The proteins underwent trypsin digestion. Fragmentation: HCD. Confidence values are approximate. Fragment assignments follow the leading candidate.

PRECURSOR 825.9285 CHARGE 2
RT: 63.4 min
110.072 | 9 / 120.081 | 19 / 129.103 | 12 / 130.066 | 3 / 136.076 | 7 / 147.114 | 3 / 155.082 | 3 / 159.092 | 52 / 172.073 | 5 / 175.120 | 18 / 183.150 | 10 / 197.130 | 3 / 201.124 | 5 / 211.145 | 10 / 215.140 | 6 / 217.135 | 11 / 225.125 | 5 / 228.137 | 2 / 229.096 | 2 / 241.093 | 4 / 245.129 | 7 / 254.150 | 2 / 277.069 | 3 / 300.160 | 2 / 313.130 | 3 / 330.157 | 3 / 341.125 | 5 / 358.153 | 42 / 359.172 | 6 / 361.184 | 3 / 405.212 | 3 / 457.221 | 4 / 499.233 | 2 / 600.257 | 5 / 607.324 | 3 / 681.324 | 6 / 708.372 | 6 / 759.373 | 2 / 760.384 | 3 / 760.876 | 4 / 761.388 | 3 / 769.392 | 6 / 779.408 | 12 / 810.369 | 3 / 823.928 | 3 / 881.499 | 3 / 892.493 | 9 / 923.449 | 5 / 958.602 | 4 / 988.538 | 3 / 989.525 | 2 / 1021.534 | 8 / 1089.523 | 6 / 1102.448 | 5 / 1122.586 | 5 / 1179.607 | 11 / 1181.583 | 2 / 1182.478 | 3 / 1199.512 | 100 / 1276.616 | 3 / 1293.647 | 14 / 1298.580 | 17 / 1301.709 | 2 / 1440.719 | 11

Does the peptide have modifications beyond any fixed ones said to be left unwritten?
Modifications to report: none.

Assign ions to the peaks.
- 120.081: Imm-F
- 175.120: y(1)+
- 1293.647: y(12)+
- 779.408: y(7)+
- 1179.607: y(11)+
- 1440.719: y(13)+
- 183.150: a(2)+
- 211.145: b(2)+
- 892.493: y(8)+
- 1021.534: y(9)+
- 359.172: int(PFN)
- 769.392: y(14)++
- 708.372: y(6)+
- 1122.586: y(10)+
- 760.876: y(14)-NH3++
- 1276.616: y(12)-NH3+
- 361.184: y(3)+
- 760.384: y(14)-H2O++
- 607.324: y(5)+
- 759.373: b(7)+

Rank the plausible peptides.
* IPFNGTEIATFVADR	secure, 99%